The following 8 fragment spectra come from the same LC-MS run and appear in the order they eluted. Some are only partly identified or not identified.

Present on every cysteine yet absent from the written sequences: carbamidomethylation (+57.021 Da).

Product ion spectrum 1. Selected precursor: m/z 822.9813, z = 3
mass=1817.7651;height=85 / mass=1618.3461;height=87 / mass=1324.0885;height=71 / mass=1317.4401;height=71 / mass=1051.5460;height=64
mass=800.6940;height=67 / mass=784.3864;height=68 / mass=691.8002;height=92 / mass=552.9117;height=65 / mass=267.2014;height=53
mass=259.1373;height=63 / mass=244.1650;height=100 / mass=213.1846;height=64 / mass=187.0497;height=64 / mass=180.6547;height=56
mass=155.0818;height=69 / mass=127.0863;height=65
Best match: unassigned

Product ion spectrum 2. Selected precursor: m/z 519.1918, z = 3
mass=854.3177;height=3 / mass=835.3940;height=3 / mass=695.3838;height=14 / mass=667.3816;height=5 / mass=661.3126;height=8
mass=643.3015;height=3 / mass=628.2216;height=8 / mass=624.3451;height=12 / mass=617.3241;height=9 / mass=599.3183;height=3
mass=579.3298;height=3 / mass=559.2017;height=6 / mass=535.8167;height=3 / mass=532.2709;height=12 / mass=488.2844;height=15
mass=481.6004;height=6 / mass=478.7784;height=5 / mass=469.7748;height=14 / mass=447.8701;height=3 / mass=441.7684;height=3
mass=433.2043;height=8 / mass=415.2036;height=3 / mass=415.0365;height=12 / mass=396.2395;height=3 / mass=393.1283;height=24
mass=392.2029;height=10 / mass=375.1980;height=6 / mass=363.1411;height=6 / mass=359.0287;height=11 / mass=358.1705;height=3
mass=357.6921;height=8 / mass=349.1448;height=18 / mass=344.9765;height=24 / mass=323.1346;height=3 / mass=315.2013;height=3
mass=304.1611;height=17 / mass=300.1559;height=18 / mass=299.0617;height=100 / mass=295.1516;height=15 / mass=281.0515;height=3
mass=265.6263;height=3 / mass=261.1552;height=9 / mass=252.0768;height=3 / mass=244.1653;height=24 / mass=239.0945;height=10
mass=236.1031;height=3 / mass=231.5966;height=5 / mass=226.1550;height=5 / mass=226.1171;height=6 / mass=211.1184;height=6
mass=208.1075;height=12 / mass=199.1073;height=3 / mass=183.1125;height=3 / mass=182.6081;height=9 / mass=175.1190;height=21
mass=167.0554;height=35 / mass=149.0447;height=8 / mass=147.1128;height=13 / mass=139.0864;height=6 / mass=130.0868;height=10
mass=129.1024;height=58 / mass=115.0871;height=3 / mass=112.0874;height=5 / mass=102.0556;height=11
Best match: S[Phospho]RS[Phospho]PSS[Phospho]PELNNK
How sure: good, 85%
Runners-up: SRS[Phospho]PS[Phospho]S[Phospho]PELNNK - speculative, 5%
Same sequence; the site is what is uncertain.
What each peak is, assuming the first:
ion	m/z
y1-H2O	129.10
b3-H3PO4	393.13
y4	488.28
y1	147.11
imm E	102.06
y1-NH3	130.09
y7-H3PO4 2+	392.20
y5	617.32
y2	261.16
y6 2+	357.69
y3	375.20
imm R-NH3	112.09
y5-H2O	599.32
y3-NH3	358.17

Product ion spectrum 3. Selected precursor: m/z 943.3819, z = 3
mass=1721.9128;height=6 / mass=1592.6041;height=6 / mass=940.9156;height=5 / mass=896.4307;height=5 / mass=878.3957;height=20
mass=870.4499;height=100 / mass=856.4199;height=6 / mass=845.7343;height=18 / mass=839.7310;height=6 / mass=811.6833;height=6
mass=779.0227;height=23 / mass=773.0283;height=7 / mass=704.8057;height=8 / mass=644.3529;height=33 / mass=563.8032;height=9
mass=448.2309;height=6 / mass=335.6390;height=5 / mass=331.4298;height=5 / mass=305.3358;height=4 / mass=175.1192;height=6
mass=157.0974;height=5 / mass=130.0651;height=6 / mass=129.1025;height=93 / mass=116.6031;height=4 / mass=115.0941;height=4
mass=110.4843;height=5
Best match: KAPS[Phospho]AS[Phospho]DSDSKADS[Phospho]DGAKPEPVAMAR
How sure: speculative, 20%
Runners-up: KAPS[Phospho]ASDS[Phospho]DSKADS[Phospho]DGAKPEPVAMAR - speculative, 15%; KAPSAS[Phospho]DS[Phospho]DSKADS[Phospho]DGAKPEPVAMAR - speculative, 15%; KAPS[Phospho]AS[Phospho]DSDS[Phospho]KADSDGAKPEPVAMAR - speculative, 10%
Same sequence; the site is what is uncertain.
What each peak is, assuming the first:
ion	m/z
y8	870.45
y6	644.35
y11 2+	563.80
y13 2+	704.81
y17-H3PO4 2+	856.42
y1	175.12
y4	448.23

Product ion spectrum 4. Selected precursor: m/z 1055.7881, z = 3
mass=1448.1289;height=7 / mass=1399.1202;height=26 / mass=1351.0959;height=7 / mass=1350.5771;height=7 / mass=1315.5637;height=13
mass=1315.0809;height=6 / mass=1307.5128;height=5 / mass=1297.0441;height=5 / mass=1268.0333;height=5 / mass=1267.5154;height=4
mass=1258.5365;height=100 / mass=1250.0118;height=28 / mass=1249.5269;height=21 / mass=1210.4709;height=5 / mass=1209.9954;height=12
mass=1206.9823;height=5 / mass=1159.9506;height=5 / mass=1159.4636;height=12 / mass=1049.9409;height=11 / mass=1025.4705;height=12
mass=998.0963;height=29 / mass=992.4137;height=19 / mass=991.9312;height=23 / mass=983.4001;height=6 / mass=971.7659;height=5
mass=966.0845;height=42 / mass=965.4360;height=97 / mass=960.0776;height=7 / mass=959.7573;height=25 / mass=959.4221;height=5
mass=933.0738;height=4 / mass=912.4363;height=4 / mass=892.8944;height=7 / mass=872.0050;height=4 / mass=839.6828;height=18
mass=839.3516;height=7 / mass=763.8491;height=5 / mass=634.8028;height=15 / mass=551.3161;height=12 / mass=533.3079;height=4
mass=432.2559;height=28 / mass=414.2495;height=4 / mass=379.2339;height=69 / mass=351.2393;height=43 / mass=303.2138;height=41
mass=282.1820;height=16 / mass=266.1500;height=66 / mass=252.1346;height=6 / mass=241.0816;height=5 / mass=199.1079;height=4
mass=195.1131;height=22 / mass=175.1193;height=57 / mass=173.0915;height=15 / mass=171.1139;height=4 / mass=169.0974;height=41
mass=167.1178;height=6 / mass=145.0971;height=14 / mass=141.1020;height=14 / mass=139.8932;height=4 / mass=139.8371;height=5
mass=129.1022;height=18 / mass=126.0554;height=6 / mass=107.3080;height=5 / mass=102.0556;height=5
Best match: TAPPALPTGYDS[Phospho]EEEEESRPMSYDEKR via the M+1 peak
How sure: firm, 98%
What each peak is:
ion	m/z
y21-H3PO4 2+	1258.54
int. PPAL	379.23
int. APP	266.15
y1	175.12
y2	303.21
y3	432.26
y24-H3PO4 2+	1399.12
y16-H3PO4 2+	991.93
int. PAL	282.18
y10 2+	634.80
b2	173.09
a2	145.10
y20-H3PO4 2+	1210.00
y19-H3PO4 2+	1159.46
y8	1025.47
b6	551.32
y23-H3PO4 2+	1350.58
y14 2+	892.89
y22-H3PO4 2+	1315.08
b3-H2O	252.13
y21 2+	1307.51
y12 2+	763.85
imm E	102.06
y3-H2O	414.25
b6-H2O	533.31

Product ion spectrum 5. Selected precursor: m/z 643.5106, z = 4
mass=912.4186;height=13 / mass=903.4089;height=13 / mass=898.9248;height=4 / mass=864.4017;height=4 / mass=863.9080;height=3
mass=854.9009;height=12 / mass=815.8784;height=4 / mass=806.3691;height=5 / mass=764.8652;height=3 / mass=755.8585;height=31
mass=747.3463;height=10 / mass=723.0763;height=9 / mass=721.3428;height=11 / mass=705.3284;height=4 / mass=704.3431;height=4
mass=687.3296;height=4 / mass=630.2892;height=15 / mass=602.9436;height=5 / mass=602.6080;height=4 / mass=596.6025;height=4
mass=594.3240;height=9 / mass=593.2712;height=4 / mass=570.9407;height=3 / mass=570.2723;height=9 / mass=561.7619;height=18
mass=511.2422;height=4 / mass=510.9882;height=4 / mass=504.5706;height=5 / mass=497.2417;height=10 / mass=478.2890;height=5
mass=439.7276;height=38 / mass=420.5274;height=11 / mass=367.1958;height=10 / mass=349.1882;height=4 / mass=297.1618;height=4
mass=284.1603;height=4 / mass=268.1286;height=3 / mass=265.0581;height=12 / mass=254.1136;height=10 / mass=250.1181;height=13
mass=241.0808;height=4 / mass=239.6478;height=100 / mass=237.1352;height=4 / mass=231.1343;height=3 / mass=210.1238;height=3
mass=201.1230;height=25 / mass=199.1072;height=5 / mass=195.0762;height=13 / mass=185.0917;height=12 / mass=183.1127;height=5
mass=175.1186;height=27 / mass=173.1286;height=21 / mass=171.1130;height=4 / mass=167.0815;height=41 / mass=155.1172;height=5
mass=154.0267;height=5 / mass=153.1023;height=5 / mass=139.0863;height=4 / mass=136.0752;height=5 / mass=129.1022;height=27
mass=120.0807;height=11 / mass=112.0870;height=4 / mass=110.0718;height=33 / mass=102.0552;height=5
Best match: LSTT[Phospho]PS[Phospho]PTSS[Phospho]LHEDGVEDFRR
How sure: tentative, 50%
Runners-up: LST[Phospho]TPS[Phospho]PTSS[Phospho]LHEDGVEDFRR - speculative, 10%; LST[Phospho]T[Phospho]PSPTSS[Phospho]LHEDGVEDFRR - speculative, 5%; LSTT[Phospho]PS[Phospho]PTS[Phospho]SLHEDGVEDFRR - speculative, 5%
Same sequence; the site is what is uncertain.
What each peak is, assuming the first:
ion	m/z
y3 2+	239.65
y7 2+	439.73
imm H	110.07
y1	175.12
b2	201.12
a2	173.13
y9 2+	561.76
y10 2+	630.29
int. PS[Phospho]	265.06
imm F	120.08
y10 3+	420.53
y12-H3PO4 2+	721.34
y8 2+	497.24
imm E	102.06
int. PT	199.11
b2-H2O	183.11
y3	478.29
y15-H3PO4 2+ M+1	864.40
y4 2+	297.16
imm R-NH3	112.09
int. PT-CO	171.11
b3-H2O	284.16
y5-H2O	704.34
y5-NH3	705.33
y15-H3PO4 2+	863.91
y13-H3PO4 2+	764.87
y3-NH3 2+	231.13

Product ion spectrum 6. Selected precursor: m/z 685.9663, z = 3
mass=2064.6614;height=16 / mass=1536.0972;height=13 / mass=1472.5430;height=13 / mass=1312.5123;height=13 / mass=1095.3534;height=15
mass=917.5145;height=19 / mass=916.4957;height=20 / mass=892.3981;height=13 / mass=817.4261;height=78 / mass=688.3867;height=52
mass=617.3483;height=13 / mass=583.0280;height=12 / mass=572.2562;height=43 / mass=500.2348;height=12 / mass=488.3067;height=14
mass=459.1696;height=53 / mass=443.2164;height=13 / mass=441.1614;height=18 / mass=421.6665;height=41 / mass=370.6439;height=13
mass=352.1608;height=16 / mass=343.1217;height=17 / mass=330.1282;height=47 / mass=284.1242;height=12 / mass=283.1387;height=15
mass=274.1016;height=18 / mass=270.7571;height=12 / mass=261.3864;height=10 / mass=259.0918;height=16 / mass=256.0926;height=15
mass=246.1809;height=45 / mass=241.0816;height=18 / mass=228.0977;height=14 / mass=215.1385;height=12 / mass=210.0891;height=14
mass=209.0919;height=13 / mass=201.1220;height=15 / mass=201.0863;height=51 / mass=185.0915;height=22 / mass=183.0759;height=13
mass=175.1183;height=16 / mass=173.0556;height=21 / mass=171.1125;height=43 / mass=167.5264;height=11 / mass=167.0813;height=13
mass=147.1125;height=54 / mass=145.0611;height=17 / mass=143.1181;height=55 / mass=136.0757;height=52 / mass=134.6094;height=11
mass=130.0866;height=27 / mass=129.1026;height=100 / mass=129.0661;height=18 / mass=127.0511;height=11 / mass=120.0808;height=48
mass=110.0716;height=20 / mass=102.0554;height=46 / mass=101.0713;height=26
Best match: N[Deamidated]GTSGS[Phospho]DSPGQAVEAEEIVK
How sure: good, 90%
What each peak is:
ion	m/z
y1-H2O	129.10
y7	817.43
y1	147.11
int. EAEE	459.17
y6	688.39
int. EAE	330.13
imm E	102.06
y2	246.18
y1-NH3	130.09
imm Q	101.07
b2	173.06
y8	916.50
b3	274.10
b4-H2O	343.12
a2	145.06
int. PGQ	283.14
b3-H2O	256.09
y4	488.31
y5	617.35

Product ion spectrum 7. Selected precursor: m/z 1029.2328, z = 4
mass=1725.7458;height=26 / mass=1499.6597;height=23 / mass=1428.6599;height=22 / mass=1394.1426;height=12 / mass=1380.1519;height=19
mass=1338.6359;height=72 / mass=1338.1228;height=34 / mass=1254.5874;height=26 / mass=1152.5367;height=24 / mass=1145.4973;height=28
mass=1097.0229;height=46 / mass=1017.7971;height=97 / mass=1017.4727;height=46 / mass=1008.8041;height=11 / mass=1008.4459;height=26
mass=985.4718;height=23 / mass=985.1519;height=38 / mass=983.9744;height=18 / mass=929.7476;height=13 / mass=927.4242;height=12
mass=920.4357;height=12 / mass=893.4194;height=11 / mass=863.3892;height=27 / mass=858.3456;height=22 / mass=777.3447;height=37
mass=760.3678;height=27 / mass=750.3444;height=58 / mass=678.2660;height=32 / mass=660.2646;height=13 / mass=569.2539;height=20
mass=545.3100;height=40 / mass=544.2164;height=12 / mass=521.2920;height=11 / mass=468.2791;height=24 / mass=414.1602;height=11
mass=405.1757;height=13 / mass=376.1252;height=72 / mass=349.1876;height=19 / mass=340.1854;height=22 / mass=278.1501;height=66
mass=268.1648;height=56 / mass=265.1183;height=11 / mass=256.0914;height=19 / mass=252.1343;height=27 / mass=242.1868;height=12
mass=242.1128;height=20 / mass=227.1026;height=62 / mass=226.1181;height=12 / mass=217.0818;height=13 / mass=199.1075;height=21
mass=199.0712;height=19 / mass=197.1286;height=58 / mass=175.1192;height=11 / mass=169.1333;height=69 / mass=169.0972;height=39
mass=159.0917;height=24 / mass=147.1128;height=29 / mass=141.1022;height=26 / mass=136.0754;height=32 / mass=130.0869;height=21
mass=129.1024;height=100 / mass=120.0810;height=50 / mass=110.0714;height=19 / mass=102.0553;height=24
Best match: GSESAT[Phospho]YVPVAPPTPAWQPEIKPEPAWHDQDETSSVK via the M+2 peak
How sure: speculative, 30%
Runners-up: GSES[Phospho]ATYVPVAPPTPAWQPEIKPEPAWHDQDETSSVK via the M+2 peak - speculative, 25%; GS[Phospho]ESATYVPVAPPTPAWQPEIKPEPAWHDQDETSSVK via the M+2 peak - speculative, 15%; GSESATYVPVAPPT[Phospho]PAWQ[Deamidated]PEIKPEPAWHDQDETSSVK via the M+1 peak - speculative, 10%
What each peak is, assuming the first:
ion	m/z
y1-H2O	129.10
y23 2+ M+1	1338.64
y13 2+	750.34
int. PVA	268.16
y19 2+	1097.02
b8-H3PO4	777.34
y23 2+	1338.12
imm Y	136.08
b7-H3PO4	678.27
y1	147.11
y10	1145.50
y15 2+	863.39
y15	1725.75
y9	1008.45
int. PEIK	468.28
imm E	102.06
imm W	159.09
y20-NH3 2+	1152.54
y13	1499.66
int. PEI	340.19
y25-NH3 2+	1428.66
y1-NH3	130.09
b3-H2O	256.09
y24-NH3 2+	1380.15
imm H	110.07
y17 2+	983.97
y16 2+	927.42
y8	893.42
y5	521.29
b5-H2O	414.16

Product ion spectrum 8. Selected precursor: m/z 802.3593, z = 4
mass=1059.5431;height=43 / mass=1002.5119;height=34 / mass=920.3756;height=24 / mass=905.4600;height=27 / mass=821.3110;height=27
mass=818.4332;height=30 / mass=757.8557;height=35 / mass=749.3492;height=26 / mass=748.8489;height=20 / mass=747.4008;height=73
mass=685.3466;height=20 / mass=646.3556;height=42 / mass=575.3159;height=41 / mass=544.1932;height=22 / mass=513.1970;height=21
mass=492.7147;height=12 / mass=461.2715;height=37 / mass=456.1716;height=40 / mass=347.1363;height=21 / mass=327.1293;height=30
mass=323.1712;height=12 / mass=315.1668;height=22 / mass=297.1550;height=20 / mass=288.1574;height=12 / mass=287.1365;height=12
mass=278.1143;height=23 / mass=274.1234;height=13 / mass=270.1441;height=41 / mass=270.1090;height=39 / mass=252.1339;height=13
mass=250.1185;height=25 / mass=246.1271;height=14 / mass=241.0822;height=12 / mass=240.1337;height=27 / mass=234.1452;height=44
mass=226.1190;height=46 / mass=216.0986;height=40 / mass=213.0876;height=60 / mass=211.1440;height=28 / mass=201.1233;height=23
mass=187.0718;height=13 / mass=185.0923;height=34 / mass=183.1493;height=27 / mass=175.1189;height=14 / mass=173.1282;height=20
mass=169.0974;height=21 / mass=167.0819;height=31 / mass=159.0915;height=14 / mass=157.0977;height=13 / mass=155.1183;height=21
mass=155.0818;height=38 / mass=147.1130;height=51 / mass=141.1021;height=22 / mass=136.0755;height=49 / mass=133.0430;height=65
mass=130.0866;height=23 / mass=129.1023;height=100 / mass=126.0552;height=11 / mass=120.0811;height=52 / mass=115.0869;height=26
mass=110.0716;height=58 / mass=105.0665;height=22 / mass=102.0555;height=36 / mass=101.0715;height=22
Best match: NYS[Phospho]PTEM[Oxidation]VCISSLLPDGGEGPSATANGGLSK via the M+1 peak
How sure: good, 95%
What each peak is:
ion	m/z
y1-H2O	129.10
y8	747.40
imm C(cam)	133.04
y1	147.11
imm Y	136.08
y2	234.15
y12	1059.54
y7	646.36
y6	575.32
int. PDGGE	456.17
int. PDG	270.11
y5	461.27
imm E	102.06
y17 2+	757.86
y11	1002.51
y9	818.43
int. PDGG	327.13
b7-H3PO4	821.31
y10	905.46
y17-NH3 2+	749.35
a2	250.12
b8-H3PO4	920.38
y1-NH3	130.09
b2	278.11
y7-NH3 2+	315.17
b3-H3PO4	347.14
int. PDGGEG	513.20
y17-H2O 2+	748.85
int. TAN	287.14
y6 2+	288.16

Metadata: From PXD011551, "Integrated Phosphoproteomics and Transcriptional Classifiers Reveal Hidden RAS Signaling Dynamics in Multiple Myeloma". The sample under study is from Homo sapiens. Recorded for this sample: health: multiple myeloma; strain: MM.1S; extract: phosphopeptide enrichment (Fe3+-IMAC). Digest: trypsin. The peptide ions were fragmented by HCD; the mass spectrometer was Q Exactive Plus.